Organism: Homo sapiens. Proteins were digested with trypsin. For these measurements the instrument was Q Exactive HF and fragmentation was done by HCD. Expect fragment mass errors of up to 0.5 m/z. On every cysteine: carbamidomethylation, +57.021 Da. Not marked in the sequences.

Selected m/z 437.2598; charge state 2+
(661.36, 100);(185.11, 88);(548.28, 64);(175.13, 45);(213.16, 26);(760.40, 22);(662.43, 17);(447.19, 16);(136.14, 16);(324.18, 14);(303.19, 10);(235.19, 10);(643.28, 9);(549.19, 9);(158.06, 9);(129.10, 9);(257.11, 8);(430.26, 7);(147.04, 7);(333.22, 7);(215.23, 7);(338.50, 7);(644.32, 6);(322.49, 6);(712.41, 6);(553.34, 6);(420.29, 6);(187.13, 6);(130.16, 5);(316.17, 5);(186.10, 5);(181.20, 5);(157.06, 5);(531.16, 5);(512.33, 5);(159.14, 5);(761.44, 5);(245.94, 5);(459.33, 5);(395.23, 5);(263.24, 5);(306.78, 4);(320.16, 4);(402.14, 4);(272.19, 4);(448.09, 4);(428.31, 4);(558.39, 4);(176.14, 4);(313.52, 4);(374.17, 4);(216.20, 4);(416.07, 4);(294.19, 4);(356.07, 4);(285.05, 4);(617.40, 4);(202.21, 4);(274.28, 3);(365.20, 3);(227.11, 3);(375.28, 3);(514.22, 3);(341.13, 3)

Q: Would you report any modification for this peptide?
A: No, there is none to report.

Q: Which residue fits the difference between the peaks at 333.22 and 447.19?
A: Here the gap is 113.97, a match for asparagine (N) with its residue mass of 114.04.

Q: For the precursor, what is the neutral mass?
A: Computed: 872.505 Da. Method: (m/z − 1.00728) × 2.

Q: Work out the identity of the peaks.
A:
y1-NH3: 158.06
y1: 175.13
a2: 185.11
b2: 213.16
y3-NH3: 316.17
y3: 333.22
y4: 447.19
y4+i: 448.09
y5: 548.28
y5+i: 549.19
y6-H2O: 643.28
y6: 661.36
y6+i: 662.43
y7: 760.40
y7+i: 761.44

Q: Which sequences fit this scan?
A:
1. LVITNSAR: 99%

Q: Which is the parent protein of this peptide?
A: Multidrug resistance-associated protein 1 (ABCC1, P33527), residues 408 to 415.

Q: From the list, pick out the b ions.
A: b2.

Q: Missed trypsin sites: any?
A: No site was missed.